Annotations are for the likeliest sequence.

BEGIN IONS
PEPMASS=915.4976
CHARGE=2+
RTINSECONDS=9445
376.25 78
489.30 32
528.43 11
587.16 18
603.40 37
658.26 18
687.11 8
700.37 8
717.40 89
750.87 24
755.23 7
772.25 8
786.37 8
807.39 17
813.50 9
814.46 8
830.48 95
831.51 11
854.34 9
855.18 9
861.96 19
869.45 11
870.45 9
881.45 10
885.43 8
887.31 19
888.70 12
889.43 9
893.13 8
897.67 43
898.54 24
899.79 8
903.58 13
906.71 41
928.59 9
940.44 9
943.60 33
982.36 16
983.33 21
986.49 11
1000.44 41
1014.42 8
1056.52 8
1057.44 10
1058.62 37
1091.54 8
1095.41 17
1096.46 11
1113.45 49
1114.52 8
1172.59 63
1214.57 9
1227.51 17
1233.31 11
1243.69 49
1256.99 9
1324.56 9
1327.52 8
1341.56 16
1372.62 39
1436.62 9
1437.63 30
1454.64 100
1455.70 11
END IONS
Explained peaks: y1 376.25, y2 489.30, b5 587.16, y3 603.40, b6 658.26, y10^2 687.11, y4-NH3 700.37, y4 717.40, y11^2 750.87, b7-NH3 755.23, b7 772.25, y12^2 807.39, y5-NH3 813.50, y5 830.48, y5+i 831.51, b8 887.31, p-H2O^2 906.71, y6 943.60, b9-H2O 982.36, b9-NH3 983.33, b9 1000.44, y7 1058.62, b10-H2O 1095.41, b10 1113.45, b10+i 1114.52, y8 1172.59, b11 1227.51, y9 1243.69, b12-NH3 1324.56, b12 1341.56, y10 1372.62, b13-H2O 1436.62, b13-NH3 1437.63, b13 1454.64, b13+i 1455.70
Assignment: DTLQEANDILNNLK[TMT6plex]
Assignment confidence: 99%
Precursor mass error: +4.0 ppm | Cleavages seen: 12 of 13 | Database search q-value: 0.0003 | Protein: Laminin subunit gamma-1 (LAMC1, P11047) | Residues: 1358-1371 | Species: Homo sapiens | Neutral mass: 1828.981 Da

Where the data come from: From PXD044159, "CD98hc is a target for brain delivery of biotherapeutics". Sample organism: Homo sapiens. Enzymatic digestion was performed using trypsin. Fragmentation was carried out by CID, with Orbitrap Fusion as the instrument. MS2 resolution: low (0.5 m/z tolerance).